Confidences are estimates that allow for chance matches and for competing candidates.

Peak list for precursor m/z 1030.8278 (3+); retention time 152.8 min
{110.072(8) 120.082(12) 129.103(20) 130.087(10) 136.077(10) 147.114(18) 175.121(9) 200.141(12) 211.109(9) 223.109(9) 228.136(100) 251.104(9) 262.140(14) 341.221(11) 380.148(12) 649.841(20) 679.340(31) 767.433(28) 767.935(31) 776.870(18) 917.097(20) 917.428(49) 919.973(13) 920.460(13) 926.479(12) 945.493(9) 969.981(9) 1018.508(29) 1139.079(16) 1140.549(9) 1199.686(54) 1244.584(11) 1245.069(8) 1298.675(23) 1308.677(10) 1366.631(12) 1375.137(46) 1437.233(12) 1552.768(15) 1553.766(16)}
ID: INIPGNMAHSSQLSSPGFC(cam)NTFRPVDDK via the M+1 peak
How sure: tentative, 60%
Neutral mass: 3089.462 Da (M+1 peak)
Fragment annotation: y1 (147.11), y2 (262.14), y13++ (776.87), y25++ (1375.14), y25+++ (917.10), b2 (228.14), b3 (341.22), y1-H2O (129.10), y1-NH3 (130.09), y25-NH3++ (1366.63), b2-NH3 (211.11), a2 (200.14), imm H (110.07), imm F (120.08), y25+++ isotope (917.43)

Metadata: This one is from Homo sapiens. Peptides were produced with trypsin as the protease. The fragmentation method was HCD.